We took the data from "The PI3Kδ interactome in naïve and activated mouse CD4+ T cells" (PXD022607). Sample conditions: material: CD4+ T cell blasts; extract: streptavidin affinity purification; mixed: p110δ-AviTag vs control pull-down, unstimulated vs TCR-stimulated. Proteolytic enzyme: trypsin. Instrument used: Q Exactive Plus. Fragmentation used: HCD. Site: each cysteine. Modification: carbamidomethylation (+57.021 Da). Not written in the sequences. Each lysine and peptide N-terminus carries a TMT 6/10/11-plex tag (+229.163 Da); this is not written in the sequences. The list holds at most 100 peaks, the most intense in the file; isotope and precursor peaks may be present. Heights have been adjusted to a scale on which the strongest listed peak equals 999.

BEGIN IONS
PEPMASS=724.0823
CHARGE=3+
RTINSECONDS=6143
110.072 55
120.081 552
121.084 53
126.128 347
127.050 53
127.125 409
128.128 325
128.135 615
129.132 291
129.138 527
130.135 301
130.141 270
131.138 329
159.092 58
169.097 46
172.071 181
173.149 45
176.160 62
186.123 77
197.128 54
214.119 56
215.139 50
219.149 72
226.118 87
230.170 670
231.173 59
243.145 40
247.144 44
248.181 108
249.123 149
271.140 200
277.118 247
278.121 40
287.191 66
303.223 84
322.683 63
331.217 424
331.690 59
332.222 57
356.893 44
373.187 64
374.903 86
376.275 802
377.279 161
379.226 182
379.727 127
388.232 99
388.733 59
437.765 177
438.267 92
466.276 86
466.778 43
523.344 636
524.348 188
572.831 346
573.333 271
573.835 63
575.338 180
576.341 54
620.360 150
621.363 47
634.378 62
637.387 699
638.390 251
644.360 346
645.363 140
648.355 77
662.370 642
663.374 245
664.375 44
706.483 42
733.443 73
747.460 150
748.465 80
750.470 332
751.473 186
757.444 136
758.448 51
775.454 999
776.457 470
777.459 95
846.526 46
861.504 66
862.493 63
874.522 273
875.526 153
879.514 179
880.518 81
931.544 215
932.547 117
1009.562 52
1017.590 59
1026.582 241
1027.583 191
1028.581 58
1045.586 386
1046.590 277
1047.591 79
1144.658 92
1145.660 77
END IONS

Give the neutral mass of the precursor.
Result 2169.225 Da; calc: (m/z − 1.00728) × 3.

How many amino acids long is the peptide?
The peptide has 15 residues.

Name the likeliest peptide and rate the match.
TPFSLVGNVFELNFK
ID confidence: high

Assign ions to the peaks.
120.081 F immonium, 121.084 F immonium 13C, 126.128 reporter, 127.125 reporter, 128.128 reporter, 128.135 reporter, 129.132 reporter, 129.138 reporter, 130.135 reporter, 130.141 reporter, 131.138 reporter, 172.071 internal GN, 186.123 internal NV-CO, 214.119 internal NV, 219.149 internal VF-CO, 230.170 intact tag, 231.173 intact tag 13C, 247.144 internal VF, 249.123 internal FE-CO, 271.140 internal VGN, 277.118 internal FE, 278.121 internal FE 13C, 303.223 a1+, 331.217 b1+, 332.222 b1+ 13C, 376.275 y1+, 377.279 y1+ 13C, 523.344 y2+, 524.348 y2+ 13C, 575.338 b3+, 576.341 b3+ 13C, 634.378 a4+, 637.387 y3+, 638.390 y3+ 13C, 644.360 b4-H2O+, 645.363 b4-H2O+ 13C, 662.370 b4+, 663.374 b4+ 13C, 664.375 b4+ 13C2, 733.443 y4-NH3+, 747.460 a5+, 748.465 a5+ 13C, 750.470 y4+, 751.473 y4+ 13C, 757.444 b5-H2O+, 758.448 b5-H2O+ 13C, 775.454 b5+, 776.457 b5+ 13C, 777.459 b5+ 13C2, 846.526 a6+, 861.504 y5-H2O+, 862.493 y5-NH3+, 874.522 b6+, 875.526 b6+ 13C, 879.514 y5+, 880.518 y5+ 13C, 931.544 b7+, 932.547 b7+ 13C, 1009.562 y6-NH3+, 1017.590 a8+, 1026.582 y6+, 1027.583 y6+ 13C, 1028.581 y6+ 13C2, 1045.586 b8+, 1046.590 b8+ 13C, 1047.591 b8+ 13C2, 1144.658 b9+, 1145.660 b9+ 13C